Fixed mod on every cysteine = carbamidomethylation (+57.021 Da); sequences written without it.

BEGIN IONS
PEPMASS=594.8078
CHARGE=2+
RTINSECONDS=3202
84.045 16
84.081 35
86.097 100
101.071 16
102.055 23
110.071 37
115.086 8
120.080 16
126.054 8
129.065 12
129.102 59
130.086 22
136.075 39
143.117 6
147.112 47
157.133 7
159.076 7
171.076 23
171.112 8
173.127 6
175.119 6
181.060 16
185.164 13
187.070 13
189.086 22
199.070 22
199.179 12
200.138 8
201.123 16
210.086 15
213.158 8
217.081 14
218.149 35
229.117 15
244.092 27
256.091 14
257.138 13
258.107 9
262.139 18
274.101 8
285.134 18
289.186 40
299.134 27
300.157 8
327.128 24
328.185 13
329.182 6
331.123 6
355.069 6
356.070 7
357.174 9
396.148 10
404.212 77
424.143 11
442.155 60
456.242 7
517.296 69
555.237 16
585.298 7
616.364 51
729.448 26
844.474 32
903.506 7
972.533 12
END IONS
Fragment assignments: imm L/I 86.097, y4 404.212, y5 517.296, b5-H2O 442.155, y1-H2O 129.102, y6 616.364, y1 147.112, y3 289.186, imm K-NH3 84.081, y2 218.149, y8 844.474, int GAD 244.092, y7 729.448, b4-H2O 327.128, a1 102.055, b2-H2O 199.070, a2 189.086, y1-NH3 130.086, int GA-CO 101.071, imm E-H2O 84.045, y2-NH3 201.123, b6-H2O 555.237, int DL 229.117, b2 217.081, b3-H2O 256.091, int LV-CO 185.164, int AD 187.070, int DLV 328.185, y10 972.533, int GA 129.065, int GADL 357.174, int N(deam)AA 258.107, int LV 213.158, b3 274.101, y2-H2O 200.138, int AD-CO 159.076, int SGAD 331.123
ID: ESGADLVIN(deam)AAK
Confidence in the match: 99%
Also possible: none in contention
Precursor mass error: -2.0 ppm | Share of listed intensity explained: 74% | Order taken from the database: E1-S2

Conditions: Sample details: organism: Homo sapiens; material: dental calculus (archaeological). The peptides come from proteins digested with trypsin. The spectra come from Q Exactive Plus, and fragmentation was by HCD.